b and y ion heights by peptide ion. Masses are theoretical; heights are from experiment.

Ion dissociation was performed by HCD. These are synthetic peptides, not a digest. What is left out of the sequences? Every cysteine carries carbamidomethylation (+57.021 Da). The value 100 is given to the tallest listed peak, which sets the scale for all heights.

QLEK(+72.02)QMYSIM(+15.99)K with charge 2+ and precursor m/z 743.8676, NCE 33
147.113 100 y1
242.150 10 b2
294.148 25 y2
458.717 6 y7^2
540.755 5 b8^2
916.427 14 y7
993.471 37 b7
1080.503 12 b8
1193.587 11 b9

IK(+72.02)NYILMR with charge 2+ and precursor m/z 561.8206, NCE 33
175.119 16 y1
306.159 5 y2
314.207 17 b2
419.243 12 y3
428.250 6 b3
505.279 5 y7^2
532.328 14 y4
591.314 3 b4
695.391 20 y5
809.434 100 y6
1009.550 39 y7

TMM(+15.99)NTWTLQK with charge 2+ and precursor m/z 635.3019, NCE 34
147.113 39 y1
233.095 17 b2
275.171 14 y2
380.131 6 b3
388.255 19 y3
489.303 29 y4
675.382 26 y5
776.430 100 y6
890.473 32 y7
1037.508 30 y8

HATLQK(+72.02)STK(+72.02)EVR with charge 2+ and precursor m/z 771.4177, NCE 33
175.119 12 y1
209.103 100 b2
274.187 17 y2
310.151 17 b3
403.230 4 y3
423.235 6 b4
496.275 1 y7^2
551.294 10 b5
560.304 1 y8^2
603.346 4 y4
616.846 1 y9^2
667.370 1 y10^2
702.888 1 y11^2
704.394 7 y5
751.410 6 b6
791.426 28 y6
838.442 1 b7
939.489 1 b8
991.542 32 y7
1119.600 38 y8
1139.605 2 b9
1232.684 32 y9
1268.648 5 b10
1333.732 94 y10
1367.717 2 b11
1404.769 38 y11

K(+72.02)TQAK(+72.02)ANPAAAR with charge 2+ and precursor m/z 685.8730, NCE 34
175.119 22 y1
246.156 12 y2
300.167 2 y6^2
302.171 30 b2
317.193 11 y3
388.230 6 y4
430.230 27 b3
435.743 2 y8^2
471.262 1 y9^2
485.283 62 y5
501.267 21 b4
535.291 2 y10^2
585.815 18 y11^2
599.326 44 y6
670.363 92 y7
701.383 5 b5
772.420 2 b6
870.479 72 y8
886.463 3 b7
941.516 100 y9
1054.553 5 b9
1069.575 76 y10
1170.623 38 y11